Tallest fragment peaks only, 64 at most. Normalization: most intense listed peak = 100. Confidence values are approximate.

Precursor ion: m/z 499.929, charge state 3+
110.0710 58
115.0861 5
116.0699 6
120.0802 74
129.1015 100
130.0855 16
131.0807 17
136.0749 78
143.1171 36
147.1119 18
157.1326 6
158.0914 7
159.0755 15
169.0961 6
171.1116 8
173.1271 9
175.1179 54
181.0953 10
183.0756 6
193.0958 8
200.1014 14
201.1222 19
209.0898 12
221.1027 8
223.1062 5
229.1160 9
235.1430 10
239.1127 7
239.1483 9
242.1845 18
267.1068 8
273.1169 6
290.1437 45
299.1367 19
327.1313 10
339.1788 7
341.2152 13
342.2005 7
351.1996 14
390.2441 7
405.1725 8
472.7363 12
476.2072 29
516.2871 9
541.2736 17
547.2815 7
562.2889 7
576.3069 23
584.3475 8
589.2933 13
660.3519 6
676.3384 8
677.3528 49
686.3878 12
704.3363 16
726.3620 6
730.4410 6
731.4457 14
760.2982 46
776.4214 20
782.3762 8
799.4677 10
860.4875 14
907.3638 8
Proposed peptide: QPGIYYVTGESKR [90%]
PTMs: none | Calculated monoisotopic mass: 1496.7623 Da | Explained intensity: 25% | Bonds covered: 5 of 12 | Organism: Phaeodactylum tricornutum | Precursor neutral mass: 1496.765 Da
Ions assigned:
- y1, 175.1179
- y3, 390.2441
- y5, 576.3069
- y6, 677.3528
- y6²⁺, 339.1788
- y7, 776.4214
- y1-NH3, 158.0914
- b2-NH3, 209.0898
- b5-H2O, 541.2736
- b6-H2O, 704.3363
- Imm-Y, 136.0749

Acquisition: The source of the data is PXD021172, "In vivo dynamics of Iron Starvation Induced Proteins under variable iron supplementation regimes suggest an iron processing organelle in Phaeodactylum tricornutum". Sampled organism(s): Phaeodactylum tricornutum. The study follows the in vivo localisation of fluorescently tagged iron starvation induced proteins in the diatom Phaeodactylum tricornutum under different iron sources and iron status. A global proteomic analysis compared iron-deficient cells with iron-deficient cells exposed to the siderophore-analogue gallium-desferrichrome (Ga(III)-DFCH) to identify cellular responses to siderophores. Sample conditions: material: cells. Enzyme used for proteolysis: trypsin. Which instrument? Q Exactive Plus.